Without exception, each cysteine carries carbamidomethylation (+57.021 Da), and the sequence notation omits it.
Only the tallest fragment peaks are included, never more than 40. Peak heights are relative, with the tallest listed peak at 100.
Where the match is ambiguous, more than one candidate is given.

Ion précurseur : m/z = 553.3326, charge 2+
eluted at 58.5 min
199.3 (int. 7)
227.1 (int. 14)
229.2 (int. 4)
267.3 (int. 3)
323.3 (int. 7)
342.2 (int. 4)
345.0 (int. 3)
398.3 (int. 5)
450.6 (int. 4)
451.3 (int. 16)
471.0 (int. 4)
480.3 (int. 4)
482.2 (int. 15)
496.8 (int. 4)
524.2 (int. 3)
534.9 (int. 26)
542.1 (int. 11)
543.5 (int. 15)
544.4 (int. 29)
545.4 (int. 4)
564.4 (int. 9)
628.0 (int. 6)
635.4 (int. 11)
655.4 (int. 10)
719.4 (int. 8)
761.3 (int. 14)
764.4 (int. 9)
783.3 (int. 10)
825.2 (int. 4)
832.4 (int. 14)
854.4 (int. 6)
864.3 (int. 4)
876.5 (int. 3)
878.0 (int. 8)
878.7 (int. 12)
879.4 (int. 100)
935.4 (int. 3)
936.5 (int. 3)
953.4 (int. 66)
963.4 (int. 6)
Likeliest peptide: LLDEAIQAVK[Label:13C(6)]
Assignment confidence: 99%
Competing matches: none
Mods: a heavy SILAC label on K10
Formula: C43[13C]6H86N12O16
Bond coverage: 9 of 9
Taxon: Mus musculus
Neutral mass: 1104.651 Da
Peak identities: y3 at 323.3 | y4 at 451.3 | y5 at 564.4 | y6 at 635.4 | y7 at 764.4 | y8 at 879.4 | y9++ at 496.8 | b2 at 227.1 | b3 at 342.2 | b4 at 471.0 | b5 at 542.1 | b6 at 655.4 | b7 at 783.3 | b8 at 854.4 | b9 at 953.4 | b5-H2O at 524.2 | b9-H2O at 935.4 | b9-NH3 at 936.5 | a2 at 199.3 | precursor-H2O++ at 544.4

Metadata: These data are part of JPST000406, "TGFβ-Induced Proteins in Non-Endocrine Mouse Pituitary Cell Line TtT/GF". Organism(s): Mus musculus. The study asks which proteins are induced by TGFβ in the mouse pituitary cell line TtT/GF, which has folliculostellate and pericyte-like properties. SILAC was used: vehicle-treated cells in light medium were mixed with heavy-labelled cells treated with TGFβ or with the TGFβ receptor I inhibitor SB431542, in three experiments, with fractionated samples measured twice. Experimental condition: strain: TtT/GF; material: cultured cells; silac mix: vehicle (light) and SB431542 TGFβ receptor I inhibitor (heavy); fraction: fraction 3. Enzyme: trypsin. Instrument of acquisition: LTQ Orbitrap. Fragment m/z values are accurate only to about 0.5.